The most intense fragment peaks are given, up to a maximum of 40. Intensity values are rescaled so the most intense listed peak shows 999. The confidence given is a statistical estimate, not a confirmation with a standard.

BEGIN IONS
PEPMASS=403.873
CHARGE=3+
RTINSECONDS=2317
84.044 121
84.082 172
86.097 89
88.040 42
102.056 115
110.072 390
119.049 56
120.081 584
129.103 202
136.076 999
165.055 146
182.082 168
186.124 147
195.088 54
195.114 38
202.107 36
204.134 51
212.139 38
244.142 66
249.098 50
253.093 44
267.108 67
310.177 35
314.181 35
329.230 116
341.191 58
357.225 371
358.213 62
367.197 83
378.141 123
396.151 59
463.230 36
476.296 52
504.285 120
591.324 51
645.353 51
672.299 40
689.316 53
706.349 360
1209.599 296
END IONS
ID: RSLFSDHGKY
Match confidence: 0.99
Runners-up: none found
Modifications: none; Formula: C54H80N16O16; Matched intensity: 76%; Protein: Histamine N-methyltransferase (HNMT, P50135); Measured neutral mass: 1208.597 Da
Peak identities:
136.076	Y immonium
120.081	F immonium
110.072	H immonium
357.225	b3
706.349	b6
1209.599	precursor
84.082	K-17 immonium
182.082	y1
186.124	GK internal
504.285	b4
329.230	a3
86.097	L/I immonium
367.197	y3
244.142	b2
195.088	HG internal
689.316	b6-17
476.296	a4
591.324	b5
253.093	DH internal
88.040	D immonium
310.177	y2

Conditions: The material is from Homo sapiens. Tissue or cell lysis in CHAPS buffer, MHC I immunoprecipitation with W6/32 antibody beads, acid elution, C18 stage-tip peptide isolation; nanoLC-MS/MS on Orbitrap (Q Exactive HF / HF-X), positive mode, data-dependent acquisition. Experimental condition: extract: MHC class I immunoprecipitated peptides. Keep in mind that nobody digested this sample with a protease before measuring it.